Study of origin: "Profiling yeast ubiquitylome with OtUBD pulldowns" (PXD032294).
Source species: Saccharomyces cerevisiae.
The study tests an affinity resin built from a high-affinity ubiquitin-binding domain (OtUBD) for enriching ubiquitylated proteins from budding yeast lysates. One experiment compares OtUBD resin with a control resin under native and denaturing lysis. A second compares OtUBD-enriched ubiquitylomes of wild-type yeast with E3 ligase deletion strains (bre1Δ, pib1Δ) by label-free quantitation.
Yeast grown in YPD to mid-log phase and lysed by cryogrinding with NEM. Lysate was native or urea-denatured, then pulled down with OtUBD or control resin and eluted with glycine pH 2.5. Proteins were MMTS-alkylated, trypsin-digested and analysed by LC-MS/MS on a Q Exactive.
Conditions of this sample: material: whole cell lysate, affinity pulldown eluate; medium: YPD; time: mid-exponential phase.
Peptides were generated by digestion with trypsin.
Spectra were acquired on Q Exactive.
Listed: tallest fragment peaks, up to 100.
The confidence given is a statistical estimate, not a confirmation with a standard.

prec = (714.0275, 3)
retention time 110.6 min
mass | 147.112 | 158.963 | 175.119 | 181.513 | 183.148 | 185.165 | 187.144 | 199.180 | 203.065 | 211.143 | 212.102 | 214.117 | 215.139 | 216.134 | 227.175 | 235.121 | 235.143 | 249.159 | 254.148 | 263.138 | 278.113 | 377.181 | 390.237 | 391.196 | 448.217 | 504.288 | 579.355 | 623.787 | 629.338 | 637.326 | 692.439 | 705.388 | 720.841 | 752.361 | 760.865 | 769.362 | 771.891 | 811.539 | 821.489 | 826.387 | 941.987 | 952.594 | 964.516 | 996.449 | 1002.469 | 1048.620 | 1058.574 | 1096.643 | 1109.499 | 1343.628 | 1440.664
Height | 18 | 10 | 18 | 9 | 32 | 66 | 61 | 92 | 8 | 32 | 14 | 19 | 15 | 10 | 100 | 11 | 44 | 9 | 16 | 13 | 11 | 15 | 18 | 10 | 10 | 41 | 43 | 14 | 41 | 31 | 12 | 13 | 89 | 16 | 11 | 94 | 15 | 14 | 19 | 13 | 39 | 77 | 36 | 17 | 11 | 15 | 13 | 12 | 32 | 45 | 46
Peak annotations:
ion	m/z
y1	175.119
y5	637.326
y6	752.361
y9	1109.499
y10^2	623.787
y11	1343.628
y12	1440.664
y12^2	720.841
y13^2	769.362
y14^2	826.387
b2	227.175
b3	390.237
y13-NH3^2	760.865
a2	199.180
internal-NP	212.102
internal-VN	214.117
internal-YV-CO	235.143
internal-YV	263.138
internal-YVN	377.181
Best hit: LLYVNPPPHLEDDTPYTR
Match confidence: 99%
Mods: none; Formula: C98H146N24O30; Calculated mass: 2139.0637 Da; Precursor mass error: -1.4 ppm; Intensity explained: 49%; Backbone bonds with an ion: 11 of 17; Species: Saccharomyces cerevisiae